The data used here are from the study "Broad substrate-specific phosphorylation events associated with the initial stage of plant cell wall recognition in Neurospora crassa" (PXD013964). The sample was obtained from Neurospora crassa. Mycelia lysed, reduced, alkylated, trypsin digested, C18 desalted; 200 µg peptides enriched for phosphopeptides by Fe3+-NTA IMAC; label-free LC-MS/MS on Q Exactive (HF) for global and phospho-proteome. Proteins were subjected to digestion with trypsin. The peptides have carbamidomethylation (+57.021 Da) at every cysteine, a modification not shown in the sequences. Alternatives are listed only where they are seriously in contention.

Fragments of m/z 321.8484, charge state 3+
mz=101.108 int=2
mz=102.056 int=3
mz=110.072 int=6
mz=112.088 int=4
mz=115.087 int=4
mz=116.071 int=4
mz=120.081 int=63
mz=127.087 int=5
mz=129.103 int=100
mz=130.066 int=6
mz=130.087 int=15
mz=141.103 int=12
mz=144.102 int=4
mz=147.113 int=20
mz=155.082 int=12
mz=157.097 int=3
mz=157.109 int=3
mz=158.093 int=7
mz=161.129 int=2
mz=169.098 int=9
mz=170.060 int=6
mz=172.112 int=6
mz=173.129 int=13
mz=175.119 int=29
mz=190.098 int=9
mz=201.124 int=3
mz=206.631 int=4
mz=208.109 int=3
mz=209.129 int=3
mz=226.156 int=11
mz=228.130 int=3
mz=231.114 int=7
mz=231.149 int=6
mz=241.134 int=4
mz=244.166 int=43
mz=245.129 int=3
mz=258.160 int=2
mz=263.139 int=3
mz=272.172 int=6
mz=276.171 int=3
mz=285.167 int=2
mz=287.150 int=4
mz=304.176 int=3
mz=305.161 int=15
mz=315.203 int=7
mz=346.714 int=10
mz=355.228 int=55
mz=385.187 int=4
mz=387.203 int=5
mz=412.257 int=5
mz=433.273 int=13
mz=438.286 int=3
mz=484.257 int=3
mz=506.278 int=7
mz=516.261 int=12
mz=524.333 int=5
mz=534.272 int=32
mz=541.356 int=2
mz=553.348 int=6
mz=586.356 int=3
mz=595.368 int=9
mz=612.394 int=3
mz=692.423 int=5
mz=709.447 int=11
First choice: EFKFPAPK
Certainty: confident, 98%
Could also be: n/a
Mods: none; Molecular formula: C48H70N10O11; Theoretical neutral mass: 962.5226 Da; Error: +0.8 ppm; Protein's organism: Neurospora crassa
Peak labels:
mz=101.108 int=2 "imm. K"
mz=102.056 int=3 "a1"
mz=110.072 int=6 "none"
mz=112.088 int=4 "none"
mz=115.087 int=4 "none"
mz=116.071 int=4 "none"
mz=120.081 int=63 "imm. F"
mz=127.087 int=5 "none"
mz=129.103 int=100 "y1-18"
mz=130.066 int=6 "none"
mz=130.087 int=15 "y1-17"
mz=141.103 int=12 "none"
mz=144.102 int=4 "none"
mz=147.113 int=20 "y1"
mz=155.082 int=12 "none"
mz=157.097 int=3 "none"
mz=157.109 int=3 "none"
mz=158.093 int=7 "none"
mz=161.129 int=2 "none"
mz=169.098 int=9 "none"
mz=170.060 int=6 "none"
mz=172.112 int=6 "none"
mz=173.129 int=13 "none"
mz=175.119 int=29 "none"
mz=190.098 int=9 "none"
mz=201.124 int=3 "none"
mz=206.631 int=4 "y4^2"
mz=208.109 int=3 "none"
mz=209.129 int=3 "none"
mz=226.156 int=11 "y2-18"
mz=228.130 int=3 "none"
mz=231.114 int=7 "none"
mz=231.149 int=6 "none"
mz=241.134 int=4 "none"
mz=244.166 int=43 "y2"
mz=245.129 int=3 "none"
mz=258.160 int=2 "none"
mz=263.139 int=3 "none"
mz=272.172 int=6 "none"
mz=276.171 int=3 "none"
mz=285.167 int=2 "none"
mz=287.150 int=4 "none"
mz=304.176 int=3 "none"
mz=305.161 int=15 "none"
mz=315.203 int=7 "y3"
mz=346.714 int=10 "none"
mz=355.228 int=55 "none"
mz=385.187 int=4 "none"
mz=387.203 int=5 "b3-18"
mz=412.257 int=5 "y4"
mz=433.273 int=13 "none"
mz=438.286 int=3 "none"
mz=484.257 int=3 "none"
mz=506.278 int=7 "none"
mz=516.261 int=12 "none"
mz=524.333 int=5 "none"
mz=534.272 int=32 "b4-18"
mz=541.356 int=2 "none"
mz=553.348 int=6 "none"
mz=586.356 int=3 "none"
mz=595.368 int=9 "none"
mz=612.394 int=3 "none"
mz=692.423 int=5 "none"
mz=709.447 int=11 "none"